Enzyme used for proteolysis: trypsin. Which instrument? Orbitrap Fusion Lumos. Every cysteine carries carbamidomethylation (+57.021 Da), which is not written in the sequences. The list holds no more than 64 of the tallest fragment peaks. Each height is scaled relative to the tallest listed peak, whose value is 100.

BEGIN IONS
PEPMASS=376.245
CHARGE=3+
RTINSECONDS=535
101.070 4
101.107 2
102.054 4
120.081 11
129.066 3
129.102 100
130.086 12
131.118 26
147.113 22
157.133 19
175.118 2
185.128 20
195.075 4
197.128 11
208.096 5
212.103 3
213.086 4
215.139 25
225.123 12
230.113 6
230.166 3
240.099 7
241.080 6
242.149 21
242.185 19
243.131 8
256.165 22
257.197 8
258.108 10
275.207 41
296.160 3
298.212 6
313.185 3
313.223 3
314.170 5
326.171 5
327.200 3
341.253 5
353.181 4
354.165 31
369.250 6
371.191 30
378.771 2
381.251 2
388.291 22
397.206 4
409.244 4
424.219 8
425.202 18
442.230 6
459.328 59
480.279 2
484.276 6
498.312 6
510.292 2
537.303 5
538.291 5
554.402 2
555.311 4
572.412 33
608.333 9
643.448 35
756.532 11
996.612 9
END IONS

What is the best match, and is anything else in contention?
LQELALALKK
Estimated probability: 98%

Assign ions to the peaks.
101.070: imm(Q)
101.107: imm(K)
102.054: imm(E)
129.102: y1-H2O
130.086: y1-NH3
147.113: y1
157.133: internal LA-CO
185.128: internal LA
215.139: internal EL-CO
225.123: b2-NH3
230.113: internal QE-CO
230.166: y4(2+)
240.099: internal QE-H2O
242.149: b2
242.185: internal LK
243.131: internal EL
256.165: internal ALA
257.197: y2-H2O
258.108: internal QE
275.207: y2
296.160: internal ELA-H2O
298.212: internal LAL
313.223: internal ALK
314.170: internal ELA
353.181: b3-H2O
354.165: b3-NH3
369.250: internal LALA
371.191: b3
378.771: y7(2+)
388.291: y3
442.230: internal QELA
459.328: y4
484.276: b4
498.312: y9-H2O(2+)
537.303: b5-H2O
538.291: b5-NH3
555.311: b5
572.412: y5
643.448: y6
756.532: y7
996.612: y9-NH3

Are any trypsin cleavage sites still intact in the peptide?
Yes: after K9 (1 in all).

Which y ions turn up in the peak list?
y1, y2, y3, y4, y5, y6 and y7.